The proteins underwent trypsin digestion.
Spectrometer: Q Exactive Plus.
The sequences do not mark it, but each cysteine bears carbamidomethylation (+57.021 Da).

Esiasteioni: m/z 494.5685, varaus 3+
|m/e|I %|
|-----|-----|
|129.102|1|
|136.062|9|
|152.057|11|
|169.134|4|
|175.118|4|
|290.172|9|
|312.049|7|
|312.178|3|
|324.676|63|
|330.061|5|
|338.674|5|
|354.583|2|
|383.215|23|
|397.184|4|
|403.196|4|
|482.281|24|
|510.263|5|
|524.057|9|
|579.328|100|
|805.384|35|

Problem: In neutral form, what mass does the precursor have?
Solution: Taking the proton mass 1.00728 off the m/z and then multiplying by 3 gives 1480.684 Da.

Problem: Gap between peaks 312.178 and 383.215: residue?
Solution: For a gap of 71.037, the match is alanine (A), with residue mass 71.037.

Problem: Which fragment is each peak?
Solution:
175.118  y1 +R
312.178  y2 +H
383.215  y3 +A
482.281  y4 +V
579.328  y5 +P
290.172  y5 2+
397.184  b3 +(-17.03)-QER
510.263  b4 +L
338.674  b6-H3PO4 2+
805.384  b7-H3PO4
403.196  b7-H3PO4 2+

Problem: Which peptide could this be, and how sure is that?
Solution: (-17.03)-QERLS(+79.97)PEPVAHR
How sure: 0.99

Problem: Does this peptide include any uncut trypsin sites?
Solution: Count: 1. Location: after R3.